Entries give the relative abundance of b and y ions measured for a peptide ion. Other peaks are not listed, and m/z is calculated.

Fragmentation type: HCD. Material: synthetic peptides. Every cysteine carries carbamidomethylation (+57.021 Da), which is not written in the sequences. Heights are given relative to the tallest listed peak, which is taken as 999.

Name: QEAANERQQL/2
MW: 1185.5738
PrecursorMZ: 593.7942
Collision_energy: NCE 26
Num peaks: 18
132.102 119 y1
258.108 380 b2
260.160 119 y2
329.146 190 b3
388.219 48 y3
400.183 119 b4
429.725 48 y7(2+)
464.218 143 b8(2+)
465.244 48 y8(2+)
528.247 309 b9(2+)
544.320 309 y4
673.363 285 y5
787.406 642 y6
799.369 95 b7
858.443 500 y7
927.428 95 b8
929.480 999 y8
1058.522 119 y9

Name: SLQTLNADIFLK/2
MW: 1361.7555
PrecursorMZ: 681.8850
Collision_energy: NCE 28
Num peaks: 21
147.113 216 y1
201.123 474 b2
260.197 155 y2
329.182 299 b3
407.265 340 y3
410.732 10 y7(2+)
430.230 258 b4
467.274 31 y8(2+)
520.349 216 y4
543.314 62 b5
581.827 196 y10(2+)
635.376 216 y5
638.369 10 y11(2+)
706.413 330 y6
728.394 31 b7
820.456 968 y7
843.421 21 b8
933.540 525 y8
956.505 10 b9
1034.588 999 y9
1162.647 299 y10

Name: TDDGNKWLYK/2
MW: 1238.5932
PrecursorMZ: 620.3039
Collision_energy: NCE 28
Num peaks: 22
147.113 779 y1
217.082 340 b2
310.176 769 y2
332.109 170 b3
389.130 30 b4
409.177 30 b7(2+)
423.260 180 y3
454.753 320 y7(2+)
465.719 30 b8(2+)
503.173 70 b5
512.267 999 y8(2+)
569.780 539 y9(2+)
609.340 330 y4
631.268 110 b6
737.434 120 y5
817.348 220 b7
851.477 70 y6
908.499 320 y7
930.432 470 b8
1023.526 689 y8
1093.495 270 b9
1138.553 120 y9

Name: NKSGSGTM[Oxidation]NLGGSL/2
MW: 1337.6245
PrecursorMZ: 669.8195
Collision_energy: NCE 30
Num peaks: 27
132.102 470 y1
219.134 999 y2
243.145 420 b2
276.155 200 y3
330.177 170 b3
333.177 180 y4
387.199 160 b4
390.171 130 b8(2+)
446.261 170 y5
447.193 280 b9(2+)
474.231 150 b5
503.735 190 b10(2+)
531.252 60 b6
532.245 140 b11(2+)
560.304 90 y6
560.756 80 b12(2+)
604.272 170 b13(2+)
632.300 160 b7
779.335 250 b8
865.408 80 y9
893.378 539 b9
952.440 60 y10
1006.462 659 b10
1063.484 250 b11
1096.494 90 y12
1120.505 230 b12
1207.537 110 b13